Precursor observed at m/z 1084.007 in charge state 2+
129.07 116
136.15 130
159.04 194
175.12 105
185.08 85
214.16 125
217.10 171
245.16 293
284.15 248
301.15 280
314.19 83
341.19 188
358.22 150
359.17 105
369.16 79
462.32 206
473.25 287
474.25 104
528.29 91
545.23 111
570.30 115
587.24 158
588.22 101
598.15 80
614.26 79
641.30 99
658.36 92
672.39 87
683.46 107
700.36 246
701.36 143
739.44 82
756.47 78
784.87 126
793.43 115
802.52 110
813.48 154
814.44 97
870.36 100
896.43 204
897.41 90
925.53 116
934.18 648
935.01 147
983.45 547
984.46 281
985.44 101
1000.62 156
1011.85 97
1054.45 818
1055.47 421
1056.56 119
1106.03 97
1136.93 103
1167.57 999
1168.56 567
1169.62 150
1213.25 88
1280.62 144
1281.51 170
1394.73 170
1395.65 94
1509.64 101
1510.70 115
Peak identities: 175.12 y(1), 462.32 y(4), 793.43 y(7), 896.43 y(8), 983.45 y(9), 1054.45 y(10), 1167.57 y(11), 1280.62 y(12), 1394.73 y(13), 1509.64 y(14), 934.18 y(17)²⁺, 301.15 b(2), 545.23 b(4), 658.36 b(5), 1000.62 b(8), 284.15 b(2)-NH3, 528.29 b(4)-NH3, 641.30 b(5)-NH3, 756.47 b(6)-NH3, 870.36 b(7)-NH3, 897.41 y(8)+i, 984.46 y(9)+i, 1055.47 y(10)+i, 1168.56 y(11)+i, 1395.65 y(13)+i, 1510.70 y(14)+i
Potential peptides: {"WNPFIDNIIASCSEDTSVR": "99%"}
Mods: none; Calculated mass: 2166.0052 Da; Matched intensity: 58%; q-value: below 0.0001; Protein: Coronin-2B (Coro2b, Q8BH44); Location: 95-113; Organism: Mus musculus; Stretches of unproven order: W1-N2, P3-F4, S13-D15, T16-V18

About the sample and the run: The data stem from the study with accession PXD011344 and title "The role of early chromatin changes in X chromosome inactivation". Sample organism: Mus musculus. Conditions of this sample: strain: TX1072 female embryonic stem cell line or derived clone; material: embryonic stem cell nuclear extract; extract: anti-FLAG immunoprecipitation, on-bead digest. Proteins were proteolysed with trypsin. Instrument = Orbitrap Fusion; fragmentation = HCD. Low-resolution MS/MS; allow 0.5 m/z on fragment masses.